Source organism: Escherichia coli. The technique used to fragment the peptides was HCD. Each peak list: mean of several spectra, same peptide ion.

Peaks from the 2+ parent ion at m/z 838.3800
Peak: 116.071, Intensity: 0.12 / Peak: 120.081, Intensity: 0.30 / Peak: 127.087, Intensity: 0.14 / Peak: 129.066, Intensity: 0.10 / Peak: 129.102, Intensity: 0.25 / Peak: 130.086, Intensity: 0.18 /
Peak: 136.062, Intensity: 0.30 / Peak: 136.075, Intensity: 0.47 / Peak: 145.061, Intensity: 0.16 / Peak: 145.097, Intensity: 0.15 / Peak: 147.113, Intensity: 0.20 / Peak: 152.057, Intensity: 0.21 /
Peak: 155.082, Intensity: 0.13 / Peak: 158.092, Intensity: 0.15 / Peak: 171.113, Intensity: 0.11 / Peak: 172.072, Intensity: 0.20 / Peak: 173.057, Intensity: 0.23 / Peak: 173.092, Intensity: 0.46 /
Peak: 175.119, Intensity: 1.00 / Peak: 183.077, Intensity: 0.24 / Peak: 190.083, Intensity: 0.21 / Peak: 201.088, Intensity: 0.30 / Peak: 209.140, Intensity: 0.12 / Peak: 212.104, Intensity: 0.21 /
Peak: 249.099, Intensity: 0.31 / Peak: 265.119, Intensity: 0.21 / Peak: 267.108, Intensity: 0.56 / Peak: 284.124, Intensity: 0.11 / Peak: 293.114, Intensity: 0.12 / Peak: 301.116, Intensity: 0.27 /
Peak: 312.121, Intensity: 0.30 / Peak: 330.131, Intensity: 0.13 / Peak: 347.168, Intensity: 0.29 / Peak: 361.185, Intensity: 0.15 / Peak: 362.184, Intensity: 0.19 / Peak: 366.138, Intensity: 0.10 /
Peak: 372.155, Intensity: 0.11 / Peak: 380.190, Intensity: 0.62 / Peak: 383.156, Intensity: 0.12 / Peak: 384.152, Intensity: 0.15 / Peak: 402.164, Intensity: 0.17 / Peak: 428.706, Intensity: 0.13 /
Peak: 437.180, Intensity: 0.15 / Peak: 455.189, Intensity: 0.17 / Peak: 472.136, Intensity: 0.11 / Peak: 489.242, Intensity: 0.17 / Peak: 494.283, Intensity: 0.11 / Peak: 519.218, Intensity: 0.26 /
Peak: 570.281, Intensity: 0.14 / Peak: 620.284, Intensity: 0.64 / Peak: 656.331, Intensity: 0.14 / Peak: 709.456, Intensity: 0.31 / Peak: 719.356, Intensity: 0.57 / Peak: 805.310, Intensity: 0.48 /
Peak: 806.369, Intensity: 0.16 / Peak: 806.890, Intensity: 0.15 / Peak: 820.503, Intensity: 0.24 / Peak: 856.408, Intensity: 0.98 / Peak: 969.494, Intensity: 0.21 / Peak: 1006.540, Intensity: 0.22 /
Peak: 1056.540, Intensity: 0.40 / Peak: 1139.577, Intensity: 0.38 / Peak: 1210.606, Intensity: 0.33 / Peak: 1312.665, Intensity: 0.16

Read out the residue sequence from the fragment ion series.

The precursor is at m/z 838.3800, its charge is 2+, and its neutral mass is 1674.745 Da.

Beginning at water plus a proton (19.018), read the y ions from the C-terminus:
y1 175.119: +156.101 = R
y(n) 361.185: +186.066 = a gap that fits W, or A + D, or E + G (order open)
y(n) 489.242: +128.057 = Q
y(n) 620.284: +131.042 = M
y(n) 719.356: +99.072 = V
y(n) 856.408: +137.052 = H
y(n) 969.494: +113.086 = L/I
y(n) 1056.540: +87.046 = S
Subtract the last y ion from the whole peptide (MH+): 619.21 = an open gap

b ions, from the N-terminus, starting at a proton (1.007):
b2 173.057: +172.050 = a gap that fits D + G (order open)
b3 301.116: +128.059 = Q
b4 402.164: +101.048 = T

The complement of y 1056.540 lies 218.06 from b 402.164: a gap that fits A + M(+15.99), or C + D, or M + S (order open)

From these steps alone: (172.050 Da)QT(218.06 Da)SLHVMQ(186.066 Da)R. I and L are not distinguished.

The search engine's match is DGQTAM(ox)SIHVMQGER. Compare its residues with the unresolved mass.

172.050 Da is DG, whose residues add up to 172.048.
218.06 Da is AM(ox), whose residues add up to 218.073.
186.066 Da is GE, whose residues add up to 186.064.
Whole peptide: calculated 1674.745 Da, measured 1674.745.

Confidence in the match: 99%
Marked peaks: 175.12 y1+, 361.19 y3+, 489.24 y4+, 620.28 y5+, 719.36 y6+, 856.41 y7+, 428.71 y7++, 969.49 y8+, 1056.54 y9+, 173.06 b2+, 301.12 b3+, 402.16 b4+, 158.09 y1-NH3+, 1139.58 y10-CH4SO+, 1210.61 y11-CH4SO+, 384.15 b4-H2O+, 455.19 b5-H2O+, 145.06 a2+